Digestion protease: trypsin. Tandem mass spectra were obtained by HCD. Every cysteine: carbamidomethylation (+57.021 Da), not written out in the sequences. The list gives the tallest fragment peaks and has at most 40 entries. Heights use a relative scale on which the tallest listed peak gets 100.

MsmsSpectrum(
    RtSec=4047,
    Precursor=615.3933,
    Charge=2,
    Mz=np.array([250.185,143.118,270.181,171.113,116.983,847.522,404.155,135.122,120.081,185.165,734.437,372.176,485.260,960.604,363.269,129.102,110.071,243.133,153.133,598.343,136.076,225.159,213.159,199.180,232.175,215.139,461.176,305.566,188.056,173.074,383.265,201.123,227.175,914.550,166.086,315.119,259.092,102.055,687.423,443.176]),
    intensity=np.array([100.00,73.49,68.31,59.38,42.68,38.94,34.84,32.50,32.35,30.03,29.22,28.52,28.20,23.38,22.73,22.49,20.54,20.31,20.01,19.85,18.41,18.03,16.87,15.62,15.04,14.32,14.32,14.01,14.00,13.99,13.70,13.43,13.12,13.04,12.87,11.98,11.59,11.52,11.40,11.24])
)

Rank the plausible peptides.
GIVLLEELLPK[+6.0201] - very strong, 99%

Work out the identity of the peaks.
153.133 (y1), 250.185 (y2), 363.269 (y3), 734.437 (y6), 847.522 (y7), 960.604 (y8), 171.113 (b2), 270.181 (b3), 383.265 (b4), 135.122 (y1-H2O), 232.175 (y2-H2O), 143.118 (a2), 185.165 (int IV-CO), 199.180 (int LL-CO), 213.159 (int IV), 215.139 (int LE-CO), 227.175 (int LL), 243.133 (int LE), 259.092 (int EE), 372.176 (int LEE), 485.260 (int LLEE), 102.055 (immonium E)

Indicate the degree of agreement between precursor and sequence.
From the calculated m/z, 615.3942, an error of -1.4 ppm follows.

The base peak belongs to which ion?
For m/z 250.185, the assignment is y2: the last 2 residues (PK), charge 1+.